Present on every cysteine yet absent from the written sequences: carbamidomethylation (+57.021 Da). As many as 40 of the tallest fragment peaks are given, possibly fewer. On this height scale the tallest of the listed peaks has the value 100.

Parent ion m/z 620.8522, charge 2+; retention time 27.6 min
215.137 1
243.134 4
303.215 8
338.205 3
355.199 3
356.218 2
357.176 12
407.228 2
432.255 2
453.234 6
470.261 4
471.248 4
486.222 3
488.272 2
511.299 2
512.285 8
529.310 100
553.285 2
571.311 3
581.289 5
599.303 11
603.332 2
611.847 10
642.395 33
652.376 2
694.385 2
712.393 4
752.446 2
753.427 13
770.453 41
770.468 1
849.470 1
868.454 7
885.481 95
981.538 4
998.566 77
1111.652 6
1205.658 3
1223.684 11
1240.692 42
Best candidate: EIIDQIPEKR
Match probability: 0.99
Elemental formula: C54H93N15O18
Precursor mass error: +6.1 ppm
Explained intensity: 95%
Bonds covered: 8 of 9
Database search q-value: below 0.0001
Annotation: {"y2": 303.215, "y3": 432.255, "y4": 529.310, "y5": 642.395, "y6": 770.453, "y7": 885.481, "y8": 998.566, "y9": 1111.652, "b2": 243.134, "b3": 356.218, "b4": 471.248, "b5": 599.303, "b6": 712.393, "y4-H2O": 511.299, "y4-NH3": 512.285, "y6-H2O": 752.446, "y6-NH3": 753.427, "y7-NH3": 868.454, "y8-NH3": 981.538, "b3-H2O": 338.205, "b4-H2O": 453.234, "b5-H2O": 581.289, "b6-H2O": 694.385, "a2": 215.137, "a5": 571.311, "p-H2O^2+": 611.847, "p": 1240.692, "internal PEK": 355.199, "internal IDQ": 357.176, "internal IIDQ": 470.261}

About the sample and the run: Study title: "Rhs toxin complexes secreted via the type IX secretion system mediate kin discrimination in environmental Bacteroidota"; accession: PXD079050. The analysed material came from Chryseobacterium nematophagum. Experimental condition: material: culture supernatant (secreted proteins); time: overnight culture; extract: TCA precipitation. For digestion, trypsin was used. Instrument = timsTOF HT.